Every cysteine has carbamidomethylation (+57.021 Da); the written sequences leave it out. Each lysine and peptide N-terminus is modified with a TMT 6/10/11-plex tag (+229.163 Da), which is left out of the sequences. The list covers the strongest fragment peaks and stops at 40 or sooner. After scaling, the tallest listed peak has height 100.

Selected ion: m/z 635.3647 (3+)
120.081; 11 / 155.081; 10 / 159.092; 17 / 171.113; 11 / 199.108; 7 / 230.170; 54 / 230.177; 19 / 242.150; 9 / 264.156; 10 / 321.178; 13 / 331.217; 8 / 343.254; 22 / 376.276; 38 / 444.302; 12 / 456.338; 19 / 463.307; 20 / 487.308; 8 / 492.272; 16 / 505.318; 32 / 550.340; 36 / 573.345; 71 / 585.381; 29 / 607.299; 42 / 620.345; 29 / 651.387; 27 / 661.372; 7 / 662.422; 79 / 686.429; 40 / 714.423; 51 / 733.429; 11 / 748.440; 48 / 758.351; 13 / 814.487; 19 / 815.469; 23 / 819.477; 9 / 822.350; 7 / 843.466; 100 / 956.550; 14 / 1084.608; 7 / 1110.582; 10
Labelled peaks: y1 at 376.276 | y2 at 463.307 | y3 at 550.340 | y4 at 651.387 | y5 at 748.440 | y6 at 819.477 | b1 at 343.254 | b2 at 456.338 | b3 at 585.381 | b4 at 714.423 | b5 at 843.466 | b6 at 956.550 | b7 at 1084.608 | a4 at 686.429 | a5 at 815.469 | internal PT-CO at 171.113 | internal PT at 199.108 | internal IQ at 242.150 | tag ion at 230.170
Best match: LLEEEIQAPTSSK with an M+1 precursor, probability 90%
Modified residues: only the fixed ones
Elemental formula: C78[13C]8H145N17[15N]2O28
Calculated mass: 1902.0716 Da
Bonds covered: 12 of 12
Residues whose order the peaks leave open: none

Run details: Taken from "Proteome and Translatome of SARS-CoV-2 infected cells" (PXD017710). Source species: Homo sapiens. Sample details: run type: fraction series; material: cells; fraction: 3. Enzyme used for proteolysis: trypsin. Spectra were acquired by HCD fragmentation; the instrument was Q Exactive HF.